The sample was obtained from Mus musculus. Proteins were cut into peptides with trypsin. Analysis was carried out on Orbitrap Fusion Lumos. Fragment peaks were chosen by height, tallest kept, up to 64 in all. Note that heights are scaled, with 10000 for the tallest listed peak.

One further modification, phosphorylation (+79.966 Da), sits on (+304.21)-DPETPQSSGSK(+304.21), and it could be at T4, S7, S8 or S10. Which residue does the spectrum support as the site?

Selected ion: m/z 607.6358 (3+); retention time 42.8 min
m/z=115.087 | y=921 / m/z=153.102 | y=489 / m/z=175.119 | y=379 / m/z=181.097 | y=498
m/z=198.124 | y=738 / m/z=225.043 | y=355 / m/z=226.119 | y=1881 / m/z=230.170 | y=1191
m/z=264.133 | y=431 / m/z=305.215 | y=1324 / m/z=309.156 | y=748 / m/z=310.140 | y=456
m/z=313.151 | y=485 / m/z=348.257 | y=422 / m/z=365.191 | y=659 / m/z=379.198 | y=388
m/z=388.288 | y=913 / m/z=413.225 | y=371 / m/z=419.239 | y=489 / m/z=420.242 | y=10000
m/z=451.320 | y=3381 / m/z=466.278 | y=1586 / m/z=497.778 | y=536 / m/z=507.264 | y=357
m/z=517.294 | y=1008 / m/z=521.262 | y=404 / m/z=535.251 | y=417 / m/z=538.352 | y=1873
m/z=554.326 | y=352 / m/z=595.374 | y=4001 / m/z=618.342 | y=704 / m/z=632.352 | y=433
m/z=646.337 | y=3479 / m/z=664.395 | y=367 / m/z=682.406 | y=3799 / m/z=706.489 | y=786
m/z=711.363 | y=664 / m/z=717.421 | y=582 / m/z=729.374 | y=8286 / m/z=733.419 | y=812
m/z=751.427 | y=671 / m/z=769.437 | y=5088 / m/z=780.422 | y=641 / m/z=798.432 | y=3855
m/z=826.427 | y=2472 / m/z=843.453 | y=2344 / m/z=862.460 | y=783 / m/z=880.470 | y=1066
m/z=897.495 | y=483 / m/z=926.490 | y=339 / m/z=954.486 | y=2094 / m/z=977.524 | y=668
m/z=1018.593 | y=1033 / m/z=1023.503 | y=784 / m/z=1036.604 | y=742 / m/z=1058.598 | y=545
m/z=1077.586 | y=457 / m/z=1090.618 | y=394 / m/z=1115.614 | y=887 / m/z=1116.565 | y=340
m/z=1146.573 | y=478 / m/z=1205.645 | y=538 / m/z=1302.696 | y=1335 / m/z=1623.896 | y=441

Modification at T4 explains y7++ at 497.778, y5 at 769.437 and y6 at 897.495; modification at S7 does not. The modification must be on T4, not on S8, to fit y7++ at 497.778, y4 at 682.406 and y5 at 769.437. A modification at T4 accounts for y3 at 595.374, y4 at 682.406 and y5 at 769.437, whereas one at S10 does not. Modified at T4: (+304.21)-DPET(+79.97)PQSSGSK(+304.21).

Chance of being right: 99%
Interpreted peaks: internal PQ-CO 198.124, internal PQ 226.119, whole tag 305.215, internal PQS 313.151, b1 420.242, y1 451.320, y7++ 497.778, b2 517.294, y2 538.352, y3 595.374, a3 618.342, b3 646.337, y4-H2O 664.395, y4 682.406, b4-H3PO4 729.374, y5-H2O 751.427, y5 769.437, b5-H3PO4 826.427, y6-NH3 880.470, y6 897.495, b6-H3PO4 954.486, y7-NH3 977.524, y8-H3PO4 1077.586